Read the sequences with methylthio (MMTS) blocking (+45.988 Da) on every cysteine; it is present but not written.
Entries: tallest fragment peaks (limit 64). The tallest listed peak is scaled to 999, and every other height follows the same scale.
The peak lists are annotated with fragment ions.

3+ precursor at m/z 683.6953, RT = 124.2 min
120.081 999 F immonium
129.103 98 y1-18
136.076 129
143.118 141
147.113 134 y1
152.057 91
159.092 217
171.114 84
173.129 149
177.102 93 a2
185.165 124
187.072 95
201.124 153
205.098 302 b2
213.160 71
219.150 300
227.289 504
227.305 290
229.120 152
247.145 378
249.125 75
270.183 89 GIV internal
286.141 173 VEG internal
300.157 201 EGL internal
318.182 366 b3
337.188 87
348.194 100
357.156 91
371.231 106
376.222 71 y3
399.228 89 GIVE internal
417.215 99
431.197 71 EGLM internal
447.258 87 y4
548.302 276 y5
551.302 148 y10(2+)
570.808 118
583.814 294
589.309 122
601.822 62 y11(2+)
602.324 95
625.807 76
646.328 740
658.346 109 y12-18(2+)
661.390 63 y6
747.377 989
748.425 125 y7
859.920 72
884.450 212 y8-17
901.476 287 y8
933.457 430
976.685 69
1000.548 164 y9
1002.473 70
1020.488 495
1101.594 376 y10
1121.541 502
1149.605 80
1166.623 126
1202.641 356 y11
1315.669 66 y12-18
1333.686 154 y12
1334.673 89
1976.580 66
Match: FGIVEGLMTTVH[Oxidation]SITATQK 90%
Formula: C90H149N23O29S
Error: +1.4 ppm
Intensity explained: 40%
Cleavages seen: 13 of 18
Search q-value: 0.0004

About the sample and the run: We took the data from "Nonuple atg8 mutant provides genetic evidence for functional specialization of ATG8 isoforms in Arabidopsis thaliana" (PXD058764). The specimen is from Arabidopsis thaliana. The sample: strain: Col-0; material: seedlings, 7-day-old; extract: streptavidin pull-down of biotinylated proteins, on-bead trypsin digest. The proteins had been digested by trypsin. Measured on Orbitrap Exploris 480 (HCD).